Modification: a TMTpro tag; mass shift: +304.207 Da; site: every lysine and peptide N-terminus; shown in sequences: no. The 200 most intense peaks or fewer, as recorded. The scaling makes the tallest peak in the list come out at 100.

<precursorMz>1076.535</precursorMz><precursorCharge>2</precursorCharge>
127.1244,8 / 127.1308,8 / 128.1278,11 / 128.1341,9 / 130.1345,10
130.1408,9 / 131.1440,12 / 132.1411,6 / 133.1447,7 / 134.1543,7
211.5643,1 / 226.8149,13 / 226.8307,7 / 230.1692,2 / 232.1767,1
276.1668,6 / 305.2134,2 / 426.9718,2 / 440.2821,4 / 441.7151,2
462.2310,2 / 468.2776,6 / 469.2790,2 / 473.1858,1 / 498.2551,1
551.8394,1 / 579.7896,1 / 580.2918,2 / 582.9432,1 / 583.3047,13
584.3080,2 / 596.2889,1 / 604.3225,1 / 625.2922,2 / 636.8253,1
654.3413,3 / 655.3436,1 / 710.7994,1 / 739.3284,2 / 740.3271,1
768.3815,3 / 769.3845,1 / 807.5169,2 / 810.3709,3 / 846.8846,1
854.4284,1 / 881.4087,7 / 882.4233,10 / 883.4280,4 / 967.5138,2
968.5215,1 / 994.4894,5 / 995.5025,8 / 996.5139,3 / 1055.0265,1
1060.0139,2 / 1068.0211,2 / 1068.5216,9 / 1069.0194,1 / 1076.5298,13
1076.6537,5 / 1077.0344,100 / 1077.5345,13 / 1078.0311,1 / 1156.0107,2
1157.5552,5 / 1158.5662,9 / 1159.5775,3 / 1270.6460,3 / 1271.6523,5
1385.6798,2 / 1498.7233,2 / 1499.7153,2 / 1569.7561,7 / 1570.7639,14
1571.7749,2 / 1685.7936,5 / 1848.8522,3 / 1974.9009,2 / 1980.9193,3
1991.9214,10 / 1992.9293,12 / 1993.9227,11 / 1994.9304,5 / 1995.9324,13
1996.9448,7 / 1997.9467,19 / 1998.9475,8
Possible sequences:
  YDANNIYLAANYGETR, 0.99
Modified residues: only the fixed ones
Bond coverage: 13 of 15
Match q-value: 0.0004
Precursor neutral mass: 2151.055 Da
Order not fixed by the main ion series: G13-E14, T15-R16
Peak annotations: 127.1244 [reporter ion]; 127.1308 [reporter ion]; 128.1278 [reporter ion]; 128.1341 [reporter ion]; 130.1345 [reporter ion]; 130.1408 [reporter ion]; 131.1440 [reporter ion]; 132.1411 [reporter ion]; 133.1447 [reporter ion]; 134.1543 [reporter ion]; 276.1668 [y2]; 305.2134 [intact tag]; 440.2821 [a1]; 462.2310 [y4]; 468.2776 [b1]; 469.2790 [b1 13C]; 583.3047 [b2]; 584.3080 [b2 13C]; 625.2922 [y5]; 654.3413 [b3]; 655.3436 [b3 13C]; 739.3284 [y6]; 740.3271 [y6 13C]; 768.3815 [b4]; 769.3845 [b4 13C]; 810.3709 [y7]; 854.4284 [a5]; 881.4087 [y8]; 882.4233 [b5]; 883.4280 [b5 13C]; 967.5138 [a6]; 968.5215 [a6 13C]; 994.4894 [y9]; 995.5025 [b6]; 996.5139 [b6 13C]; 1068.0211 [p-NH3^2]; 1076.5298 [p^2]; 1157.5552 [y10]; 1158.5662 [b7]; 1159.5775 [b7 13C]; 1270.6460 [y11]; 1271.6523 [b8]; 1498.7233 [y13]; 1499.7153 [y13 13C]; 1569.7561 [y14]

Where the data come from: Proteins were digested with trypsin. MS used: Orbitrap Fusion Lumos.